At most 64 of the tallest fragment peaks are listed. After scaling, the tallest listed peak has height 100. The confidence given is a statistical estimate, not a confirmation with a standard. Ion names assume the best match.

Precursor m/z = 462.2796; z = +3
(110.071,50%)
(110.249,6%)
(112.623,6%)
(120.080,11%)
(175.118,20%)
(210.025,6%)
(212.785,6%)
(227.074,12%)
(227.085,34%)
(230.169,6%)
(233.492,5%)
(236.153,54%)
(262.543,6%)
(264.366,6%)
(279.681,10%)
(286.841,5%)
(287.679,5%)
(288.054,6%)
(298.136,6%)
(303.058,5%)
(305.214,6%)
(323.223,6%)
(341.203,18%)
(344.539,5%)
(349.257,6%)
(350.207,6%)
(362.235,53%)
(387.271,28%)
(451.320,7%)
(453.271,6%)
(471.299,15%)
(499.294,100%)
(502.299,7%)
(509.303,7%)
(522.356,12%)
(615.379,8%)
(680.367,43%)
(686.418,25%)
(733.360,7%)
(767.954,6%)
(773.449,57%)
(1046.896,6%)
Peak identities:
- 175.12: y(1) +R
- 387.27: y(3) +VL
- 502.30: y(4) +D
- 615.38: y(5) +L
- 686.42: y(6) +A
- 773.45: y(7) +S
- 362.24: b(1) +(+304.21)-G
- 499.29: b(2) +H
- 350.21: b(4)^2 +LS
- 341.20: b(4)-H2O^2
- 471.30: a(2)
- 110.07: imm. H
- 305.21: intact tag
Interpretation: (+304.21)-GHLSALDVLR
Confidence: high, 99%
Modified residues: a TMTpro tag on the N-terminus; Theoretical neutral mass: 1383.8159 Da; Mass error: +0.8 ppm; Share of listed intensity explained: 56%; Backbone bonds with an ion: 8 of 9; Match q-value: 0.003

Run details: The peptides come from proteins digested with trypsin. The peptides were measured on Orbitrap Exploris 480. The software merged each recognised isotope cluster into one peak at charge 1.